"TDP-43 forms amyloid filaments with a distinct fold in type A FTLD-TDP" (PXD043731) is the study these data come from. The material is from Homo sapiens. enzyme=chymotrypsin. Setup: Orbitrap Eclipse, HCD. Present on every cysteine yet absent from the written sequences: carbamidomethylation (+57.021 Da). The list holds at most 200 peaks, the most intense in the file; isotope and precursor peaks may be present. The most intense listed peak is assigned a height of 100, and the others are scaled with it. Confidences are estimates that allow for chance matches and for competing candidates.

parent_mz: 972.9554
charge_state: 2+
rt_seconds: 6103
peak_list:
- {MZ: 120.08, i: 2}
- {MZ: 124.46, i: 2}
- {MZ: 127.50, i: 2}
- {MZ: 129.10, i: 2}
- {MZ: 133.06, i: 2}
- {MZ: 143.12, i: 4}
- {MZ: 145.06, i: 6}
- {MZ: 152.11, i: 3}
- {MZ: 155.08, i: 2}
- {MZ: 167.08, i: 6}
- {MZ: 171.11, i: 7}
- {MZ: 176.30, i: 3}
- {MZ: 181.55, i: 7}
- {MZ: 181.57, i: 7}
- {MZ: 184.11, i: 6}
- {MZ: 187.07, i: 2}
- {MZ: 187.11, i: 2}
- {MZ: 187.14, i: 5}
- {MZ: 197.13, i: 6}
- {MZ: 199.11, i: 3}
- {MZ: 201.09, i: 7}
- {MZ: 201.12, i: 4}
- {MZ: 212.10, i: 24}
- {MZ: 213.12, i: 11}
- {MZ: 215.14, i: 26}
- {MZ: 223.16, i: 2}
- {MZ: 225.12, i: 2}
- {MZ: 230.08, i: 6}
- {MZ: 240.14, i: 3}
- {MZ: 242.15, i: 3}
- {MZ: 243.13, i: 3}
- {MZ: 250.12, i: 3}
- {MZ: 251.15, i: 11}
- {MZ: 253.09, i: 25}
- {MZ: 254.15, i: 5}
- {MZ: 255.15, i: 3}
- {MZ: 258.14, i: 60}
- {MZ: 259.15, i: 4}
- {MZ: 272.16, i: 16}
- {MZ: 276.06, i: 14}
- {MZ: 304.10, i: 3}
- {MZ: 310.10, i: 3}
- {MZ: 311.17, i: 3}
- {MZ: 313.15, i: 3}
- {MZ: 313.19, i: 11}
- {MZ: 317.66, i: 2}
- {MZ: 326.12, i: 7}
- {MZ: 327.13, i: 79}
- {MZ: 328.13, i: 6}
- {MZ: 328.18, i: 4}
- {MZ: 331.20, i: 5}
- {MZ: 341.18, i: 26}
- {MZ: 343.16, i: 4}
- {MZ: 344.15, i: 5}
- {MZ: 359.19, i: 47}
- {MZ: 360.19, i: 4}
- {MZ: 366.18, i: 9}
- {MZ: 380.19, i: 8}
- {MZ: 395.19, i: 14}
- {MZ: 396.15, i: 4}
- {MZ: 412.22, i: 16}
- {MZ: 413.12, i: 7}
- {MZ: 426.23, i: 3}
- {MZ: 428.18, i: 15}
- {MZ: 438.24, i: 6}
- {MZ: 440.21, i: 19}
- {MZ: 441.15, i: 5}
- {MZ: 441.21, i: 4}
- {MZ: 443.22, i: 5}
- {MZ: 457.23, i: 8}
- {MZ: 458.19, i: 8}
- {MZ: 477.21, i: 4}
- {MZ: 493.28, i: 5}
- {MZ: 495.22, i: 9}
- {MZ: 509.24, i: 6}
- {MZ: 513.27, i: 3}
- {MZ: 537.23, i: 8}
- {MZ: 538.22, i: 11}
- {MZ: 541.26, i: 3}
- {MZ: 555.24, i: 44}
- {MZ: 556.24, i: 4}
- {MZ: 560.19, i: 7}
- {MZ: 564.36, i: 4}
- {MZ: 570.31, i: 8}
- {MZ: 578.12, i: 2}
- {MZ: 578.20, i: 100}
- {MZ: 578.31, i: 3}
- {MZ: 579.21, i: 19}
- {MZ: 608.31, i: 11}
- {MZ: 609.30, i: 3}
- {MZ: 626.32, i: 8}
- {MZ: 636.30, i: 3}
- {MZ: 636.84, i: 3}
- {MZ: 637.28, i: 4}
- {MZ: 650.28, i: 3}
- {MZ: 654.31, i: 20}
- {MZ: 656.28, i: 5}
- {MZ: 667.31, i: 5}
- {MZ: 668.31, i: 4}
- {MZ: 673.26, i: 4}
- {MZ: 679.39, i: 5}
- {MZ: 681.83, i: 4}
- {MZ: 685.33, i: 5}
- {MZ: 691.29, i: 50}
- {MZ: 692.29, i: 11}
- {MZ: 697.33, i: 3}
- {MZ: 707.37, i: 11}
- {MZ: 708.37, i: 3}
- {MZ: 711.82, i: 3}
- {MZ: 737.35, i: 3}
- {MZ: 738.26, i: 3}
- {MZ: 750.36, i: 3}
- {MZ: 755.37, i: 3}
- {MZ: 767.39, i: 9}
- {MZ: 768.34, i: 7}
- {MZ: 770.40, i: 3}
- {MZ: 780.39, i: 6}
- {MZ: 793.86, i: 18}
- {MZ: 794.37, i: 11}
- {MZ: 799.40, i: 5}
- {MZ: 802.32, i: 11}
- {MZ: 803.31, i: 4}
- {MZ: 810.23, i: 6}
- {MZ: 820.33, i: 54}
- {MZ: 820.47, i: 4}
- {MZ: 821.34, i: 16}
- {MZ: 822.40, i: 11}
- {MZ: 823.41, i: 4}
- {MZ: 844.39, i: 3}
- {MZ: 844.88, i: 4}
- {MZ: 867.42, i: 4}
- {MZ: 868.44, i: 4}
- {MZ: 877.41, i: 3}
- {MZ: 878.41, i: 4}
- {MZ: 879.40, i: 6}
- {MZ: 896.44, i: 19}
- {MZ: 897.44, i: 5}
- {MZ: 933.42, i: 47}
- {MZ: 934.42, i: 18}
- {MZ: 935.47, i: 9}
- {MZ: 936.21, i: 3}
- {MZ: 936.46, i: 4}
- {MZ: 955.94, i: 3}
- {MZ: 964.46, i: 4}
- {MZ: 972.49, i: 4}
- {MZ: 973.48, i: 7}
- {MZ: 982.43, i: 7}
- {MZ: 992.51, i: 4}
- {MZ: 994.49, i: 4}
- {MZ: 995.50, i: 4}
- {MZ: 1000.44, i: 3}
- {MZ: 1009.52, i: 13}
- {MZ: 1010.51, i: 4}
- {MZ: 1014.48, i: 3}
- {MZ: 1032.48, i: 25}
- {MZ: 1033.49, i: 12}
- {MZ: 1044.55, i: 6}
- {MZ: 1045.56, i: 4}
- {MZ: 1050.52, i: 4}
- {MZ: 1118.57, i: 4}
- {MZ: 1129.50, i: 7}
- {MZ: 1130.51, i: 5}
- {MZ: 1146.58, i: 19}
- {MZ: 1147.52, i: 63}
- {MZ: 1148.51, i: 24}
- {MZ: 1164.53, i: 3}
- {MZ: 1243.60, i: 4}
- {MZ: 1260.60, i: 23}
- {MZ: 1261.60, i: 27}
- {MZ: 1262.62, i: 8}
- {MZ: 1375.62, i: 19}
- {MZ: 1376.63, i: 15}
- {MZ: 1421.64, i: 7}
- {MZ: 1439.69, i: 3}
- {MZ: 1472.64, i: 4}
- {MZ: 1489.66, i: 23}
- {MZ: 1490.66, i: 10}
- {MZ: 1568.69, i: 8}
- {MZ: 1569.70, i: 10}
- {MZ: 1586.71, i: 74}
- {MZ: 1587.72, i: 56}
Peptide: SGLTPNDIDVIELHDCF - 99%
Mods: only the fixed ones; Chemical formula: C84H129N21O30S; Monoisotopic mass: 1943.8935 Da; Mass error: +1.4 ppm; Bonds covered: 14 of 16; Protein match: Sterol carrier protein 2 (SCP2, P22307); Residues: 292-308; Neutral mass: 1943.896 Da; Cleavage: one end was not made by the enzyme; Stretches of unproven order: S1-G2, C16-F17
Identified fragments: 326.12: y2; 441.15: y3; 578.20: y4; 691.29: y5; 820.33: y6; 933.42: y7; 1032.48: y8; 1147.52: y9; 1260.60: y10; 1375.62: y11; 1489.66: y12; 1586.71: y13; 793.86: y13++; 844.39: y14++; 145.06: b2; 258.14: b3; 359.19: b4; 560.19: y4-H2O; 802.32: y6-H2O; 1014.48: y8-H2O; 1129.50: y9-H2O; 1472.64: y12-NH3; 1569.70: y13-NH3; 240.14: b3-H2O; 341.18: b4-H2O; 438.24: b5-H2O; 667.31: b7-H2O; 780.39: b8-H2O; 994.49: b10-H2O; 331.20: a4; 143.12: internal GL-CO; 171.11: internal GL; 184.11: internal PN-CO; 187.14: internal LT-CO; 197.13: internal LT-H2O; 199.11: internal TP; 212.10: internal PN; 215.14: internal LT; 223.16: internal LH-CO; 225.12: internal IE-H2O; 230.08: internal ND; 243.13: internal IE; 251.15: internal LH; 253.09: internal HD; 254.15: internal GLT-H2O; 272.16: internal GLT; 276.06: internal DC; 313.15: internal TPN; 327.13: internal PND; 328.18: internal IDV; 366.18: internal LHD; 380.19: internal ELH; 413.12: internal HDC; 426.23: internal LTPN; 428.18: internal TPND; 440.21: internal PNDI; 443.22: internal DIDV; 457.23: internal DVIE; 458.19: internal NDID; 493.28: internal IELH; 495.22: internal ELHD; 555.24: internal PNDID; 654.31: internal PNDIDV; 120.08: imm. F; 259.15: b3 isotope; 328.13: internal PND isotope; 360.19: b4 isotope; 556.24: internal PNDID isotope; 579.21: y4 isotope; 668.31: b7-H2O isotope; 692.29: y5 isotope; 794.37: y13++ isotope; 821.34: y6 isotope; 844.88: y14++ isotope; 934.42: y7 isotope; 1033.49: y8 isotope; 1130.51: y9-H2O isotope; 1148.51: y9 isotope; 1261.60: y10 isotope; 1376.63: y11 isotope; 1490.66: y12 isotope; 1587.72: y13 isotope